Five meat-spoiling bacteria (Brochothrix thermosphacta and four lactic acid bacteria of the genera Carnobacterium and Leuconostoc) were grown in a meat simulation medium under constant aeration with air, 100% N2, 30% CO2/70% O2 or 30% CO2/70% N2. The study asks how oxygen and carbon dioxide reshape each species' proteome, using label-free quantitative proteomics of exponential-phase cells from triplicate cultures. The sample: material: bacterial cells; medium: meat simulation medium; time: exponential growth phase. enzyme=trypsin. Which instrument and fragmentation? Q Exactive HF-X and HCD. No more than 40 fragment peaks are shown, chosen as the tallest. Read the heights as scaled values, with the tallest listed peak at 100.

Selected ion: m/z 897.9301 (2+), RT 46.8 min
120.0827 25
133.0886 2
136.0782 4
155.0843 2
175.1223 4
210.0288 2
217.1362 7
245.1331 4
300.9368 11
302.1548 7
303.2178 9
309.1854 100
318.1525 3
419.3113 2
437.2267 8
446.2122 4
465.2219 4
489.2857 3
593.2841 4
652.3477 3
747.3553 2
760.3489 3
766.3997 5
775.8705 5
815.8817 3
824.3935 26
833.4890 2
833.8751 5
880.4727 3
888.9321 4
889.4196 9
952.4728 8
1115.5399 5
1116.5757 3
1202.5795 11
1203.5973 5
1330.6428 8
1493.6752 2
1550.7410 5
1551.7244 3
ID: FPGYQSYWNYADRK - confident, 99%
Mods: none
Formula: C85H111N21O23
Theoretical neutral mass: 1793.8162 Da
Precursor mass error: +16.4 ppm
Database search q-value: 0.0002
Protein: Apurinic/apyrimidinic endonuclease (xth, A0A1D2LXK3)
Order taken from the database: A11-D12, R13-K14
Peak identities:
immonium F: 120.08
immonium Y: 136.08
PG internal: 155.08
a2: 217.14
b2: 245.13
b3: 302.15
y2: 303.22
PGY internal: 318.15
a4: 437.23
PGYQ internal: 446.21
b4: 465.22
y4: 489.29
b5: 593.28
y5: 652.35
y11^2: 747.36
y6: 766.40
y12^2: 775.87
y13-17^2: 815.88
y13^2: 824.39
prec-18^2: 888.93
prec-17^2: 889.42
y7: 952.47
y8: 1115.54
y9: 1202.58
y10: 1330.64
y11: 1493.68
y12: 1550.74